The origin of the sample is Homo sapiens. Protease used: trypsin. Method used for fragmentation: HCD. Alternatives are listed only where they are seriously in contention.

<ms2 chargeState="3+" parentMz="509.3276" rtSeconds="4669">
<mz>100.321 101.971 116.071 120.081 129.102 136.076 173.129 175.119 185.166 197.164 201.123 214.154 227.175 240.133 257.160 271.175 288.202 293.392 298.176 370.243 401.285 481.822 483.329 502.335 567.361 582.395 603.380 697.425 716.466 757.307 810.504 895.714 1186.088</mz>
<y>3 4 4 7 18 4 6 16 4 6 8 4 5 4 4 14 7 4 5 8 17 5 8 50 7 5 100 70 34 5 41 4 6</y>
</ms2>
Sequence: KQLLVDILTTIIR
How sure: 0.99
PTMs: none
Elemental formula: C70H128N18O19
Error: +0.4 ppm
Share of listed intensity explained: 80%
Protein's organism: Homo sapiens
Observed mass: 1524.961 Da
Fragment assignments: {"120.081": "b2-H2O(2+)", "175.119": "y1", "227.175": "int LL", "240.133": "b2-NH3", "257.160": "b2", "271.175": "y2-NH3", "288.202": "y2", "370.243": "b3", "401.285": "y3", "483.329": "b4", "502.335": "y4", "582.395": "b5", "603.380": "y5", "697.425": "b6", "716.466": "y6", "810.504": "b7"}